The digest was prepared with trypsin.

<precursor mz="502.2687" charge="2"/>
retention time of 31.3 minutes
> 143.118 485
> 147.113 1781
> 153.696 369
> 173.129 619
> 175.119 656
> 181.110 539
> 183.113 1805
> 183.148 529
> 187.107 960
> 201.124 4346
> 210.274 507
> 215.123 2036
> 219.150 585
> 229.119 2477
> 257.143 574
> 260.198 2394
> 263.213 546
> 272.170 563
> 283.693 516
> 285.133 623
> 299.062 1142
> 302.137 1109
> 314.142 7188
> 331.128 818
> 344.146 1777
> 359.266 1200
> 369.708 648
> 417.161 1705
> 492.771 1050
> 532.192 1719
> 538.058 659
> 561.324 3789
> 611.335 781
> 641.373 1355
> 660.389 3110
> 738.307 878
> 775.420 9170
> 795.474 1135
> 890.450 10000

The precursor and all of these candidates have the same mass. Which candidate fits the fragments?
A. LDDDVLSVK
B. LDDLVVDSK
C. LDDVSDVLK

Option C: LDDVSDVLK. Count the b and y ions that match: 6 for A, 6 for B and 9 for C.

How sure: 0.99
Annotated peaks:
* 147.11 = y1
* 187.11 = internal VS
* 201.12 = a2
* 229.12 = b2
* 260.20 = y2
* 302.14 = internal DVS
* 344.15 = b3
* 359.27 = y3
* 417.16 = internal DDVS
* 561.32 = y5
* 660.39 = y6
* 775.42 = y7
* 890.45 = y8